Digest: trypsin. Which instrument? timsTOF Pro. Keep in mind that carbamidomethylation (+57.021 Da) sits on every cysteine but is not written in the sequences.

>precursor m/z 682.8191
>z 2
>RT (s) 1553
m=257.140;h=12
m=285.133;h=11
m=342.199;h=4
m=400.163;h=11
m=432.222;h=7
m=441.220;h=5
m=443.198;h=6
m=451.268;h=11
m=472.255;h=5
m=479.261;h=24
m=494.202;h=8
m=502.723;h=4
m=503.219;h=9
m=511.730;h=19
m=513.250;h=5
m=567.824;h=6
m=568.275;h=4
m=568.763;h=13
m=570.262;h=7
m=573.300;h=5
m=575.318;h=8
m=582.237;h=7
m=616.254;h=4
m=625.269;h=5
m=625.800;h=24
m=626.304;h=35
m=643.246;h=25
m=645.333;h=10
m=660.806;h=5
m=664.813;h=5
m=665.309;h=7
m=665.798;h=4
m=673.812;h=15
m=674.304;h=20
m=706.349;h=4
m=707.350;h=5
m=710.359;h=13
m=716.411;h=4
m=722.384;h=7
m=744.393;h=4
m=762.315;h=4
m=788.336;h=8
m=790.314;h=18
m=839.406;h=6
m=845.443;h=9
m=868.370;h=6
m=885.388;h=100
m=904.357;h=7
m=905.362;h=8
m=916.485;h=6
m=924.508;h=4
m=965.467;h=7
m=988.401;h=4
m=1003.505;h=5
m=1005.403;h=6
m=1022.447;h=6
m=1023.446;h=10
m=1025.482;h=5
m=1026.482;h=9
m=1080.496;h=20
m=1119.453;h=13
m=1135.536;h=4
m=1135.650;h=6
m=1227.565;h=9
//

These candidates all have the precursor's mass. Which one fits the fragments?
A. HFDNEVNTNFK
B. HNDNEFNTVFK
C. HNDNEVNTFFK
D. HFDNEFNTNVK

D, that is, HFDNEFNTNVK. The counts of b and y ions that match are 7 for A, 1 for B, 1 for C and 12 for D.

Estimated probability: 99%
Peak assignments: 643.246 = b5; 1080.496 = y9; 674.304 = p-NH3²⁺; 790.314 = b6; 673.812 = p-H2O²⁺; 1119.453 = b9; 257.140 = a2; 400.163 = b3; 285.133 = b2; 1227.565 = y10; 575.318 = y5; 494.202 = b8-H2O²⁺; 905.362 = b7+i; 722.384 = y6; 904.357 = b7; 965.467 = y8; 1005.403 = b8; 762.315 = a6